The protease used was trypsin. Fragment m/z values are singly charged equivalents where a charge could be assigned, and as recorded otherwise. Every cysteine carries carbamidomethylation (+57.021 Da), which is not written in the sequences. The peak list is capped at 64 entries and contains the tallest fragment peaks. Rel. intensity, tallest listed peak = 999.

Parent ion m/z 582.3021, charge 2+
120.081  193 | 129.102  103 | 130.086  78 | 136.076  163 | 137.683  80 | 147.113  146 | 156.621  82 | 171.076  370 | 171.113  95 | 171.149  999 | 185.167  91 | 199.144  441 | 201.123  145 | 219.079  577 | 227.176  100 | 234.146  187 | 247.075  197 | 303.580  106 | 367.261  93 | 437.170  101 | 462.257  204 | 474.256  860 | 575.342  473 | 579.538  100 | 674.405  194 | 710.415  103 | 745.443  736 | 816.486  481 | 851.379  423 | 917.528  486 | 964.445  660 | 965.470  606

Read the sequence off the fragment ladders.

The neutral mass is 1162.590 Da for the 2+ precursor at m/z 582.3021.

y ions in order from the C-terminus, measured from water plus a proton (19.018):
y1 147.113: +128.095 = K
y2 234.146: +87.033 = S
y4 462.257: +228.111 = a gap (could be D + L/I, or E + V, or M + P, in either order)
y5 575.342: +113.085 = L/I
y6 674.405: +99.063 = V
y7 745.443: +71.038 = A
y8 816.486: +71.043 = A
y9 917.528: +101.042 = T
Last y ion to MH+: 246.07 = a gap (could be D + M, in either order)

These steps get as far as [gap 246.07]TAAVL[gap 228.111]SK, leaving the gaps open. L = Leu or Ile.

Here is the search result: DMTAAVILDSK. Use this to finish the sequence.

246.07 = DM (calculated 246.067)
228.111 = LD (calculated 228.111)
Its calculated mass is 1162.590 Da, and the precursor gives 1162.590.

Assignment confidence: 0.99
Assignments:
129.102,y1-H2O
130.086,y1-NH3
147.113,y1
219.079,a2
234.146,y2
247.075,b2
462.257,y4
575.342,y5
674.405,y6
745.443,y7
816.486,y8
917.528,y9